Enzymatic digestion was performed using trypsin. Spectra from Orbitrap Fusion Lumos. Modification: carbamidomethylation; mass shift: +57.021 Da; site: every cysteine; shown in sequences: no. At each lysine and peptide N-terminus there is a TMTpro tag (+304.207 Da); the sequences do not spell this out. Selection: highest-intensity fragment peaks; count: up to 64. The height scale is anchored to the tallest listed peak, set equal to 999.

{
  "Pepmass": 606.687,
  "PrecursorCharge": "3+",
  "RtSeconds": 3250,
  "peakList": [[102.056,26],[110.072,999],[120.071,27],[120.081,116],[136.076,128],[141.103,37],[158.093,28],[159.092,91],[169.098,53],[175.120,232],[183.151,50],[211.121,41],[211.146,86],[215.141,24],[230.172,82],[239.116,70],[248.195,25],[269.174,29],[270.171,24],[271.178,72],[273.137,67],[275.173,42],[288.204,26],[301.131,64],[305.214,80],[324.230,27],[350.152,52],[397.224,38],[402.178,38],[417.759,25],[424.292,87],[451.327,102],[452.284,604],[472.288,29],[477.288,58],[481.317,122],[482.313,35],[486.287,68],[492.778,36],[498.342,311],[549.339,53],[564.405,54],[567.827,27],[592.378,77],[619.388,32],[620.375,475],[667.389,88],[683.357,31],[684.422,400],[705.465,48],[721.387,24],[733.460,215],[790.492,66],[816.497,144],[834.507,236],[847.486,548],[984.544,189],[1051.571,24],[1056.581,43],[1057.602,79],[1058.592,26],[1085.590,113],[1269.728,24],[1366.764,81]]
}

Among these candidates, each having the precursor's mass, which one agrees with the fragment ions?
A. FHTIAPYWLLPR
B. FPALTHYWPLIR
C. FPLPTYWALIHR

Candidate B.

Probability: 0.99
Fragment annotation:
mz,ion
110.072,immonium H
120.081,immonium F
136.076,immonium Y
141.103,internal-PA-CO
158.093,y1-NH3
159.092,immonium W
169.098,internal-PA
175.120,y1
183.151,internal-PL-CO
211.121,internal-TH-CO
211.146,internal-PL
215.141,internal-LT
239.116,internal-TH
271.178,y2-NH3
273.137,internal-HY-CO
288.204,y2
301.131,internal-HY
305.214,tag ion
324.230,internal-PLI
350.152,internal-YW
397.224,internal-WPL
402.178,internal-THY
424.292,a1
452.284,b1
481.317,y4-NH3
486.287,b6++
492.778,y7++
498.342,y4
549.339,b2
592.378,a3
620.375,b3
667.389,y5-NH3
683.357,internal-PALTHY
684.422,y5
705.465,a4
733.460,b4
816.497,b5-H2O
834.507,b5
847.486,y6
984.544,y7
1085.590,y8
1366.764,y11